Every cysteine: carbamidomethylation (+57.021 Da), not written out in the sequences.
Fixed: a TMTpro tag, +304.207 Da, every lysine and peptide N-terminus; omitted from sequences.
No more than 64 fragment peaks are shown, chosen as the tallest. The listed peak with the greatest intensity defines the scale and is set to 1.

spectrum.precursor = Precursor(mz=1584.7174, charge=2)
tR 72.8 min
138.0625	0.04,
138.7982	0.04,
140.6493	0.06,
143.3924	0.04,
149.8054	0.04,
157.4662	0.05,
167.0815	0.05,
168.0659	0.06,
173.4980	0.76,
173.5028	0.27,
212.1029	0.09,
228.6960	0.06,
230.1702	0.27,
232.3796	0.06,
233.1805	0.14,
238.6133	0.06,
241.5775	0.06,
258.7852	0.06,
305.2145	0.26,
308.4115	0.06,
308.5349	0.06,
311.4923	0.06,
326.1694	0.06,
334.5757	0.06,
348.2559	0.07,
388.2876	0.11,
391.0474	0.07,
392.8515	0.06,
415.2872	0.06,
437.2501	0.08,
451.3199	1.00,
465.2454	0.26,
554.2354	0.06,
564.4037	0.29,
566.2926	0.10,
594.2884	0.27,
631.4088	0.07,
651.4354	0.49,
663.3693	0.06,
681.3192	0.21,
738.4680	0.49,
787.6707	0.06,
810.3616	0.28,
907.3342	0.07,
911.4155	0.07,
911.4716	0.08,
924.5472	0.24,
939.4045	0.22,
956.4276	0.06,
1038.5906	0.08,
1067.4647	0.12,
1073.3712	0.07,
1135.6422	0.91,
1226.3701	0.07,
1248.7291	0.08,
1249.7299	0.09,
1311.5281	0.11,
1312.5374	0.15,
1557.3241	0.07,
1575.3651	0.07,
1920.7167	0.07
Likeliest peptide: CESEEQEDGGGCYDIPNWSSLK
Assignment confidence: very strong, 99%
Modifications: only the fixed ones | Molecular formula: C121[13C]14H204N30[15N]4O49S2 | Calculated mass: 3167.4309 Da | Precursor error: -3.4 ppm | Bond coverage: 15 of 21 | Neutral mass: 3167.420 Da | Order taken from the database: E7-D8, G9-D14
Peak identities: 451.3199 [y1]; 564.4037 [y2]; 651.4354 [y3]; 738.4680 [y4]; 924.5472 [y5]; 1038.5906 [y6]; 1135.6422 [y7]; 1248.7291 [y8]; 465.2454 [b1]; 594.2884 [b2]; 681.3192 [b3]; 810.3616 [b4]; 939.4045 [b5]; 1067.4647 [b6]; 1311.5281 [b8]; 1920.7167 [b14]; 437.2501 [a1]; 566.2926 [a2]; 911.4155 [a5]; 212.1029 [int(PN)]; 326.1694 [int(DIP)]; 305.2145 [intact tag]; 1249.7299 [y8 isotope]; 1312.5374 [b8 isotope]

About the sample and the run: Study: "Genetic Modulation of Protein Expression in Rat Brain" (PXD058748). The sample was prepared from Rattus norvegicus. Experimental condition: material: whole brain. Proteins were digested with trypsin. MS instrument: Orbitrap Fusion | fragmentation: HCD.